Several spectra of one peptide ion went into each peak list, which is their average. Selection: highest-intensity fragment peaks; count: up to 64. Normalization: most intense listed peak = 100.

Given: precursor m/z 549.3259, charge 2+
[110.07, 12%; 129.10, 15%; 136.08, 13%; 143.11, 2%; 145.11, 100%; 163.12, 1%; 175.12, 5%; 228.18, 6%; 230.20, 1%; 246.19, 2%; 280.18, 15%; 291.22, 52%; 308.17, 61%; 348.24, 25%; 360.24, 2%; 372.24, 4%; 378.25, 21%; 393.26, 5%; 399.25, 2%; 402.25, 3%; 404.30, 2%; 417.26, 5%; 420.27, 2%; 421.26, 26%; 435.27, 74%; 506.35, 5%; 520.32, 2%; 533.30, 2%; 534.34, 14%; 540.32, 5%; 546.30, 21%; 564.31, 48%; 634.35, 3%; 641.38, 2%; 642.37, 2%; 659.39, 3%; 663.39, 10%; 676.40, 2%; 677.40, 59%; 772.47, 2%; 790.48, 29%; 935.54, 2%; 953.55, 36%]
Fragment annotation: Imm-Y 136.08, intact tag 145.11, a1 280.18, y1 291.22, b1 308.17, y2-H2O 360.24, y2 378.25, a2 393.26, y3-H2O 417.26, b2 421.26, y3 435.27, a3 506.35, b3 534.34, parent-H2O++ 540.32, y4-H2O 546.30, y4 564.31, y5-H2O 659.39, b4 663.39, y5 677.40, y6-H2O 772.47, y6 790.48
Putative IDs:
  (itraq4)-YILEGSK(itraq4): 99%
Monoisotopic mass: 1096.6372 Da; Matched intensity: 81%; Bonds covered: 6 of 6; Stretches of unproven order: none

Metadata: Derived from Plasmodium falciparum. Fragment ions were generated by HCD.